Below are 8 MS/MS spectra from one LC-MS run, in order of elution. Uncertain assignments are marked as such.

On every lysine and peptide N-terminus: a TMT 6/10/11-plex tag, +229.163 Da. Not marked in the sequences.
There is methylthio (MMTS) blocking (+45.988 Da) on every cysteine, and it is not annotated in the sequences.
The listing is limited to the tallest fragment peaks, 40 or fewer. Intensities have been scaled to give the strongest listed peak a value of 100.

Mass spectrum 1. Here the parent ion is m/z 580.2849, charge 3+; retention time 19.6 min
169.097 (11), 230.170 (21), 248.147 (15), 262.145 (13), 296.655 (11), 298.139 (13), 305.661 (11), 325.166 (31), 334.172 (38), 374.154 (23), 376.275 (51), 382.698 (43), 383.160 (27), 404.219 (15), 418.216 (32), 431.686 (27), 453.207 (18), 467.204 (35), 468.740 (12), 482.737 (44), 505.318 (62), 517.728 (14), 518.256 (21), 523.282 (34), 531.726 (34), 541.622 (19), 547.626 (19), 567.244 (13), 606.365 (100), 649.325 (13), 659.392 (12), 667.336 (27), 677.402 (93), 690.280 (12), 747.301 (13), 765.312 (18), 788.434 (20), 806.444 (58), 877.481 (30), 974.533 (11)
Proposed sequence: S(ph)SHSGPAEATEK
Certainty: medium, 75%
Competing matches: SS(ph)HSGPAEATEK [very low, 20%]
Too few site-determining ions to place the modification firmly.
Assignments, assuming the first:
- 169.097: PA internal
- 230.170: whole tag
- 262.145: b3-H3PO4++
- 298.139: PAE internal
- 305.661: b4-H3PO4++
- 334.172: b5-H3PO4++
- 374.154: b5-H2O++
- 376.275: y1+
- 382.698: b6-H3PO4++
- 383.160: b5++
- 418.216: b7-H3PO4++
- 431.686: b6++
- 467.204: b7++
- 482.737: b8-H3PO4++
- 505.318: y2+
- 518.256: b9-H3PO4++
- 523.282: b3-H3PO4+
- 531.726: b8++
- 547.626: prec-H3PO4+++
- 567.244: b9++
- 606.365: y3+
- 659.392: y4-H2O+
- 667.336: b5-H3PO4+
- 677.402: y4+
- 690.280: b4-H2O+
- 747.301: b5-H2O+
- 765.312: b5+
- 788.434: y5-H2O+
- 806.444: y5+
- 877.481: y6+
- 974.533: y7+

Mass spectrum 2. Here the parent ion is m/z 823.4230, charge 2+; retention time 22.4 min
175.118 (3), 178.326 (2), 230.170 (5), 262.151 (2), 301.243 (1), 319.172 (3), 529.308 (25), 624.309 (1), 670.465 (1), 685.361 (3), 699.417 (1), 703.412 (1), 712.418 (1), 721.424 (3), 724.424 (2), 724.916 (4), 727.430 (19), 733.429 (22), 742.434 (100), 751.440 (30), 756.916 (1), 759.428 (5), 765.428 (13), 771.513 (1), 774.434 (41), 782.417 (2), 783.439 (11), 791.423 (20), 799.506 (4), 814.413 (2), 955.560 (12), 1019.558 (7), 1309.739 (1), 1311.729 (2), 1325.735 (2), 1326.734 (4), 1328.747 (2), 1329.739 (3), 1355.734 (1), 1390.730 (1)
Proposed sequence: M(ox)KESS(ph)PLGSR
Certainty: fairly high, 90%
Competing matches: M(ox)KES(ph)SPLGSR [very low, 5%]
Too few site-determining ions to place the modification firmly.
Assignments, assuming the first:
- 175.118: y1+
- 230.170: whole tag
- 262.151: y2+
- 319.172: y3+
- 529.308: y5+
- 670.465: b2-CH4SO+
- 685.361: y7-H3PO4+
- 774.434: prec-H3PO4++
- 791.423: prec-CH4SO++
- 799.506: b3-CH4SO+
- 814.413: prec-H2O++
- 1019.558: b5-H3PO4+

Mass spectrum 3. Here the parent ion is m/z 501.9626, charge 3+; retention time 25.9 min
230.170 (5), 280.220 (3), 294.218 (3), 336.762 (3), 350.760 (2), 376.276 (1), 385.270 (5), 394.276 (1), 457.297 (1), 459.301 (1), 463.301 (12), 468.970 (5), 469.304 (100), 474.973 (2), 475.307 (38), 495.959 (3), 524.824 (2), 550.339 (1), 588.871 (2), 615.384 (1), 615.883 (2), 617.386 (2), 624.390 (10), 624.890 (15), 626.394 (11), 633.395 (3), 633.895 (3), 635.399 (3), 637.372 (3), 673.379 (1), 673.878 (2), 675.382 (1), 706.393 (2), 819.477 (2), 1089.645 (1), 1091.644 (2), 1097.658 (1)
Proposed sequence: KLS(ph)SSSK
Certainty: fairly high, 95%
Assignments:
- 230.170: whole tag
- 294.218: b1++
- 350.760: b2++
- 376.276: y1+
- 385.270: b3-H3PO4++
- 469.304: prec-H3PO4+++
- 495.959: prec-H2O+++
- 550.339: y3+
- 637.372: y4+
- 706.393: y5-H3PO4+
- 819.477: y6-H3PO4+

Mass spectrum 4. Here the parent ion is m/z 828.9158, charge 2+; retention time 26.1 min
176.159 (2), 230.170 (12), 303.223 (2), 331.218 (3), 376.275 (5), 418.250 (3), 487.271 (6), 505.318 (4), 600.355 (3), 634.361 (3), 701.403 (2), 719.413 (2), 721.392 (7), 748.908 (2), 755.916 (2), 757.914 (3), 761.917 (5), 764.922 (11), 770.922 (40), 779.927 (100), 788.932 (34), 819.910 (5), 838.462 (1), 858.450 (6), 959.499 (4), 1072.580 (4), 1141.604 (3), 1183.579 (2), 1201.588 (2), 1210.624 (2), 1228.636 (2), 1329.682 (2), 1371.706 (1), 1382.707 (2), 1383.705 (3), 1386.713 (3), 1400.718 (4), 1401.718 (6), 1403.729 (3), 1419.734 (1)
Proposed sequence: TSS(ph)LTHSEEK
Certainty: high, 98%
Assignments:
- 230.170: whole tag
- 303.223: a1+
- 331.218: b1+
- 376.275: y1+
- 418.250: b2+
- 487.271: b3-H3PO4+
- 505.318: y2+
- 600.355: b4-H3PO4+
- 634.361: y3+
- 701.403: b5-H3PO4+
- 721.392: y4+
- 779.927: prec-H3PO4++
- 819.910: prec-H2O++
- 838.462: b6-H3PO4+
- 858.450: y5+
- 959.499: y6+
- 1072.580: y7+
- 1141.604: y8-H3PO4+
- 1183.579: b9-H3PO4+
- 1228.636: y9-H3PO4+

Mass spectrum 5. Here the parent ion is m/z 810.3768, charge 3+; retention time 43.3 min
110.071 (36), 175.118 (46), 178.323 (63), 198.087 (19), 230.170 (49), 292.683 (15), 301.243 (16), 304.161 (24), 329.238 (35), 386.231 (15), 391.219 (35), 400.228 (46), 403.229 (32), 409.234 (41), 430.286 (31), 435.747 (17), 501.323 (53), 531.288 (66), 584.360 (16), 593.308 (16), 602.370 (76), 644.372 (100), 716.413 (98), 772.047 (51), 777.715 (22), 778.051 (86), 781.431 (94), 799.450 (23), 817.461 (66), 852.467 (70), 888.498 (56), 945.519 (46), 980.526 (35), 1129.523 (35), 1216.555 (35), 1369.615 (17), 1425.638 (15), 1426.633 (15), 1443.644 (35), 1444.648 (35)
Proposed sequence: VTATNTAGST(ph)SCQAHLQVER
Certainty: low, 50%
Competing matches: VTATNTAGS(ph)TSCQAHLQVER [very low, 35%]; VTATNTAGSTS(ph)CQAHLQVER [very low, 15%]
Too few site-determining ions to place the modification firmly.
Assignments, assuming the first:
- 110.071: immonium H
- 175.118: y1+
- 230.170: whole tag
- 301.243: a1+
- 304.161: y2+
- 329.238: b1+
- 391.219: y6++
- 403.229: y3+
- 430.286: b2+
- 501.323: b3+
- 531.288: y4+
- 584.360: b4-H2O+
- 602.370: b4+
- 644.372: y5+
- 716.413: b5+
- 777.715: prec-H3PO4+++
- 781.431: y6+
- 799.450: b6-H2O+
- 817.461: b6+
- 852.467: y7+
- 888.498: b7+
- 945.519: b8+
- 980.526: y8+
- 1129.523: y9+
- 1216.555: y10+
- 1443.644: y13-H3PO4+
- 1444.648: y13-H3PO4+ isotope

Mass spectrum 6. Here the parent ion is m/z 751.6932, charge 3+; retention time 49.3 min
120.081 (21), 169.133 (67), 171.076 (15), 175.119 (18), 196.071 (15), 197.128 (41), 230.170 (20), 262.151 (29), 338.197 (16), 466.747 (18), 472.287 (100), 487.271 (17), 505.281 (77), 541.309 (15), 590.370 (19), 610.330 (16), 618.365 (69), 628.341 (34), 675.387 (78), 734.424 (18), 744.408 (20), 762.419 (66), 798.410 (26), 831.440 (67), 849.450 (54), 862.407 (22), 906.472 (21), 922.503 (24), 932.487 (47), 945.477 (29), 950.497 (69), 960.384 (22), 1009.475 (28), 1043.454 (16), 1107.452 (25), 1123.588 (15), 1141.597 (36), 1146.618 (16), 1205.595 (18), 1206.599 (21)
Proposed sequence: STSIGSSTPVFSM(ox)SS(ph)PISR
Certainty: fairly high, 95%
Assignments:
- 120.081: immonium F
- 169.133: PV-CO internal
- 175.119: y1+
- 197.128: PV internal
- 230.170: whole tag
- 262.151: y2+
- 472.287: y4+
- 487.271: b3-H2O+
- 505.281: b3+
- 541.309: y5-H3PO4+
- 590.370: a4+
- 618.365: b4+
- 628.341: y6-H3PO4+
- 675.387: b5+
- 734.424: a6+
- 744.408: b6-H2O+
- 762.419: b6+
- 831.440: b7-H2O+
- 849.450: b7+
- 862.407: y8-H3PO4+
- 922.503: a8+
- 932.487: b8-H2O+
- 950.497: b8+
- 960.384: y8+
- 1009.475: y9-H3PO4+
- 1043.454: y9-CH4SO+
- 1107.452: y9+
- 1146.618: b10+
- 1205.595: y11-H3PO4+
- 1206.599: y11-H3PO4+ isotope

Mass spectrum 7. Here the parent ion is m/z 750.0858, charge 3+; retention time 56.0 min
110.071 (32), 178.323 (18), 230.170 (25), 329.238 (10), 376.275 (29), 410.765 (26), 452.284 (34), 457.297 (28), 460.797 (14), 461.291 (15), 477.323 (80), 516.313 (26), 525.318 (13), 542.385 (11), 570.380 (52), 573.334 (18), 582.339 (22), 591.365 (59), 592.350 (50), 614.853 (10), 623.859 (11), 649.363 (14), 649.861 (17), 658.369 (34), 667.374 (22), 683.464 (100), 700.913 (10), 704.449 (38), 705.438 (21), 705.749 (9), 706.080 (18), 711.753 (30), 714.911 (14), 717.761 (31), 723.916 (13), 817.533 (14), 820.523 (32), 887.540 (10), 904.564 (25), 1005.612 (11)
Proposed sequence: VQLLHT(ph)QNTSLINTK
Certainty: high, 98%
Assignments:
- 110.071: immonium H
- 230.170: whole tag
- 329.238: b1+
- 376.275: y1+
- 410.765: b5++
- 452.284: b6-H3PO4++
- 457.297: b2+
- 477.323: y2+
- 516.313: b7-H3PO4++
- 542.385: a3+
- 570.380: b3+
- 573.334: b8-H3PO4++
- 591.365: y3+
- 623.859: b9-H3PO4++
- 667.374: b10-H3PO4++
- 683.464: b4+
- 704.449: y4+
- 723.916: b11-H3PO4++
- 817.533: y5+
- 820.523: b5+
- 887.540: y6-NH3+
- 904.564: y6+
- 1005.612: y7+

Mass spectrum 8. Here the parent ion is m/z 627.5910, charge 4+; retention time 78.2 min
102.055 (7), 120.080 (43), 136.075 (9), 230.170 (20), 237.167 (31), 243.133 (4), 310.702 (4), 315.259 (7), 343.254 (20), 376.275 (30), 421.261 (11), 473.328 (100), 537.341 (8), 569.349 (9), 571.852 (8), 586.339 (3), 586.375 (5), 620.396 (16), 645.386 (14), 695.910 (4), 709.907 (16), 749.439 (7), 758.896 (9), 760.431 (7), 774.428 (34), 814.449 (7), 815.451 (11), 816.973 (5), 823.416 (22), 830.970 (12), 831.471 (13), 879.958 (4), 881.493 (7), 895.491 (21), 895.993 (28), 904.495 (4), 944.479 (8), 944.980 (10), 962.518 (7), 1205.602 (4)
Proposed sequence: LPEFKS(ph)FEELEFPK
Certainty: high, 99%
Assignments:
- 102.055: immonium E
- 120.080: immonium F
- 230.170: whole tag
- 237.167: y2++
- 243.133: EL internal
- 310.702: y3++
- 315.259: a1+
- 343.254: b1+
- 376.275: y1+
- 473.328: y2+
- 537.341: b5++
- 569.349: b3+
- 571.852: b6-H3PO4++
- 620.396: y3+
- 645.386: b7-H3PO4++
- 709.907: b8-H3PO4++
- 749.439: y4+
- 758.896: b8++
- 774.428: b9-H3PO4++
- 823.416: b9++
- 830.970: b10-H3PO4++
- 831.471: b10-H3PO4++ isotope
- 879.958: b10++
- 895.491: b11-H3PO4++
- 895.993: b11-H3PO4++ isotope
- 944.479: b11++
- 944.980: b11++ isotope

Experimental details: Sample: Mus musculus. Tissue proteins extracted, trypsin digested, TMT 10-plex labeled and pooled; acetyl-lysine immunoaffinity enrichment, then TiO2 phosphopeptide enrichment of flow-through; 2D nanoLC-MS/MS on Dionex UltiMate 3000 with Orbitrap Fusion Lumos, MS2 quantification. The sample: strain: C57BL/6J; material: quadriceps muscle; extract: TiO2 phosphopeptide enrichment (acetyl-lysine flow-through); sex: female; mixed groups: young, aged, aged + Corylin, pooled reference. Digestion: trypsin. The spectra were recorded on Orbitrap Fusion Lumos.